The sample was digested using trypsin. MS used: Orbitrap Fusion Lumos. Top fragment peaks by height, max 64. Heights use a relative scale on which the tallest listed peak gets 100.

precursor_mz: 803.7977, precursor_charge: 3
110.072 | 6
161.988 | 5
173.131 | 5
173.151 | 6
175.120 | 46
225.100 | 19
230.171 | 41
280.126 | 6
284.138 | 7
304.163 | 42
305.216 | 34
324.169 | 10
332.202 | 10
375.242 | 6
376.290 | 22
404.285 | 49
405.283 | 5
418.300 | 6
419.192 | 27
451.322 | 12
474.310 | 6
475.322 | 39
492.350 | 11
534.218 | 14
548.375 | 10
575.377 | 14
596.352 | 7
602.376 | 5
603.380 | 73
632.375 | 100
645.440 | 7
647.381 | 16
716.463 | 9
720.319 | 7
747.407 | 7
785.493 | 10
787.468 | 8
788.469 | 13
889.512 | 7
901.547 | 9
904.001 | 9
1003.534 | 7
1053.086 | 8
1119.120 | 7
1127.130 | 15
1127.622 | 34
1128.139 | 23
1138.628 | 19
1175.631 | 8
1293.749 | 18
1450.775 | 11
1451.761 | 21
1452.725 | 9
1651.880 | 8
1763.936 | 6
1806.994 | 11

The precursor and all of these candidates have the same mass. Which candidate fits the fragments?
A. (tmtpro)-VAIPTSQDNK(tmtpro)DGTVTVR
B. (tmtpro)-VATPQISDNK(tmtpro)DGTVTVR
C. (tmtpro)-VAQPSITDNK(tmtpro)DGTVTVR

The answer is C.

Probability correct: 0.99
Annotation:
  175.120 y1
  305.216 intact tag
  375.242 y3
  376.290 a1
  404.285 b1
  474.310 y4
  475.322 b2
  603.380 b3
  632.375 y6
  647.381 y9++
  747.407 y7
  787.468 b5
  889.512 b11++
  904.001 y14++
  1293.749 y9
  1806.994 y14